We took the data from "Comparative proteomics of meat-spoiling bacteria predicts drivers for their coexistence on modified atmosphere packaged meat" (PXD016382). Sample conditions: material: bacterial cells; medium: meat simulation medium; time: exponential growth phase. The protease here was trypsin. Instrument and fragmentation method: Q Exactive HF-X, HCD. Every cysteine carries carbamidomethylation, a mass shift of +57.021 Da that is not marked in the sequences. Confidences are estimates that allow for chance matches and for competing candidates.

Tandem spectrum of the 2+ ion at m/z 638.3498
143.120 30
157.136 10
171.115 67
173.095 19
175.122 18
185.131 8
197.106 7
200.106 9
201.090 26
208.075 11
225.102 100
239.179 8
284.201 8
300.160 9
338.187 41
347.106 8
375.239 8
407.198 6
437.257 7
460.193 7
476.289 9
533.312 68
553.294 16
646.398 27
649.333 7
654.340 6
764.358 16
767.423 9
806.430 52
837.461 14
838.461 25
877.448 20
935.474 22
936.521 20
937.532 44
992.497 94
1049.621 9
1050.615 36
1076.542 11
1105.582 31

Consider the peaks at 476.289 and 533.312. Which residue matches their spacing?
The distance between the peaks is 57.023, which fits the residue mass of glycine (G), 57.021.

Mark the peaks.
y1 +R at 175.12, y3 +TV at 375.24, y4 +T at 476.29, y5 +G at 533.31, y6 +I at 646.40, y7 +C at 806.43, y8 +E at 935.47, y9 +G at 992.50, y10 +L at 1105.58, y10(2+) at 553.29, b2 +VA at 171.12, b3 +L at 284.20, a2 at 143.12, internal-AL-28 at 157.14, internal-AL at 185.13, internal-LGE at 300.16, internal-GEC at 347.11, internal-LGEC at 460.19

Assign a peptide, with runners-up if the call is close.
VALGECIGTTVR (confidence 99%)
Likely co-fragmented peptide: SHIVAITFTER (2+), giving b2 at 225.10, b3 at 338.19, b4 at 437.26, y7 at 837.46, y8 at 936.52